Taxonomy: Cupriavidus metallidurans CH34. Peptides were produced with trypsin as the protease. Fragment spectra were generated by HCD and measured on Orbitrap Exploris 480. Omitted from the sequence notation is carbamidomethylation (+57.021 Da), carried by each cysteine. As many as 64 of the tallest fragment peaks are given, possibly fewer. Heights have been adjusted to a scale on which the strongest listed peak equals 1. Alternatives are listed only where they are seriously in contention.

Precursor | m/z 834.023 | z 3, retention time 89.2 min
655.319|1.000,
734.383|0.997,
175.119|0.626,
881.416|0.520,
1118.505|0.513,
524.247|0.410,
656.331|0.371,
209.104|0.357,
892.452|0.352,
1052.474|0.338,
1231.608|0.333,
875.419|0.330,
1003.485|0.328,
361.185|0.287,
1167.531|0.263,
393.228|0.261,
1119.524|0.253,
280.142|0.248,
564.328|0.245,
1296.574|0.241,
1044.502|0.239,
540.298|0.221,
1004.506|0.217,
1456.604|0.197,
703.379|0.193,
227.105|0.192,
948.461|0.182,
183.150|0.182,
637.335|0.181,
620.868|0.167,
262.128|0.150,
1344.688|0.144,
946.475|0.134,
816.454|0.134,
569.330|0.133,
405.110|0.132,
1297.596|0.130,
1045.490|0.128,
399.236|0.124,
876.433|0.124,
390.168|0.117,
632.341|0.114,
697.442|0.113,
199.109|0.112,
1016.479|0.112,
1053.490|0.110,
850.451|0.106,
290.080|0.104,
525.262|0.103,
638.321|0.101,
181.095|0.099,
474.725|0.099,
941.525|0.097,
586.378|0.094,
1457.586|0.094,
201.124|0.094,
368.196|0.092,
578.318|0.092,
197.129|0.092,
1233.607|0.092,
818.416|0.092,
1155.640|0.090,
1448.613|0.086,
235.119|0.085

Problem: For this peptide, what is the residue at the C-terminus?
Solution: The residue is arginine (R).

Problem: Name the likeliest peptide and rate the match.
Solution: HAALFDPEYCEDCGTPLYADR
Estimated confidence: confident, 99%

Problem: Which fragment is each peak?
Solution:
mz,ion
175.119,y1
361.185,y3
181.095,y3++
524.247,y4
637.335,y5
734.383,y6
892.452,y8
1052.474,y9
1167.531,y10
1296.574,y11
1456.604,y12
209.104,b2
280.142,b3
393.228,b4
540.298,b5
655.319,b6
881.416,b8
818.416,y7-NH3
875.419,y8-NH3
262.128,b3-H2O
199.109,internal TP
227.105,internal PE
290.080,internal CE
390.168,internal PEY
405.110,internal CED

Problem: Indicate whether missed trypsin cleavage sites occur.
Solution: It has none.

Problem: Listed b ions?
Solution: b2, b3, b4, b5, b6 and b8.

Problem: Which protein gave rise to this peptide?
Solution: DUF2863 family protein (Rmet_2494, Q1LKF5), residues 359 to 379.

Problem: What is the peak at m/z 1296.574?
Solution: The peak at m/z 1296.574 is y11: the last 11 residues (EDCGTPLYADR), charge 1+.